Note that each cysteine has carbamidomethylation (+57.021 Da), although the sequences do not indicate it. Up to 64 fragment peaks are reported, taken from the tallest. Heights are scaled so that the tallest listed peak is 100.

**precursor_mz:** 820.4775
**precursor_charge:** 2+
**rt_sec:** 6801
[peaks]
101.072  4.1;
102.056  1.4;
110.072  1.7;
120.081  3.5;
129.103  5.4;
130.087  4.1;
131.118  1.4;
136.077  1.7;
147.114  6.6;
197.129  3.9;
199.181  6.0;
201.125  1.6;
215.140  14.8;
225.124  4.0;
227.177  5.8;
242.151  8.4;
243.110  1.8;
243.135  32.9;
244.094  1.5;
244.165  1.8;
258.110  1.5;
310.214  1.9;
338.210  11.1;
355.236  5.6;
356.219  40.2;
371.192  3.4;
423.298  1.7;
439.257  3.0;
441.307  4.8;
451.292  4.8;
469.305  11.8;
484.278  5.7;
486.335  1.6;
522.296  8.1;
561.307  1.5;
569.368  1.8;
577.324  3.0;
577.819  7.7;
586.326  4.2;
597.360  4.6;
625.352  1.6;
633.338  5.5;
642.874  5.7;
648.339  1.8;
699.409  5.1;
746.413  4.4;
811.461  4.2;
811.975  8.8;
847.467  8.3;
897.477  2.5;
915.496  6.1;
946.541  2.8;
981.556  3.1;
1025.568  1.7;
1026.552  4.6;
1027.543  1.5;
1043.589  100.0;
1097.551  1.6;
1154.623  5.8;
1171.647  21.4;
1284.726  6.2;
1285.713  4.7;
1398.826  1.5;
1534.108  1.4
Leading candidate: ELLLQPVTISRNEK
Confidence: almost certain
Error: +6.1 ppm
From protein: Actin-related protein 2/3 complex subunit 4 (ARPC4, P59998)
Precursor neutral mass: 1638.940 Da
Order taken from the database: E1-L2, S10-E13
Peak identities: 147.114 y1 +K | 633.338 y5 | 746.413 y6 +I | 847.467 y7 +T | 946.541 y8 +V | 1043.589 y9 +P | 522.296 y9 2+ | 1171.647 y10 +Q | 586.326 y10 2+ | 1284.726 y11 +L | 642.874 y11 2+ | 699.409 y12 2+ +L | 243.135 b2 +EL | 356.219 b3 +L | 469.305 b4 +L | 597.360 b5 +Q | 129.103 y1-H2O | 130.087 y1-NH3 | 1025.568 y9-H2O | 1026.552 y9-NH3 | 1154.623 y10-NH3 | 577.324 y10-H2O 2+ | 577.819 y10-NH3 2+ | 225.124 b2-H2O | 338.210 b3-H2O | 451.292 b4-H2O | 102.056 a1 | 215.140 a2 | 441.307 a4 | 569.368 a5 | 811.461 p-H2O 2+ | 811.975 p-NH3 2+ | 197.129 int(PV) | 199.181 int(LL-CO) | 201.125 int(VT) | 227.177 int(LL) | 242.151 int(LQ) | 244.094 int(NE) | 355.236 int(LLQ) | 101.072 imm(Q)

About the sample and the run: Sample: Homo sapiens. Conditions of this sample: method: Q Exactive, LC-MS/MS. For digestion, trypsin was used. Fragmentation by HCD.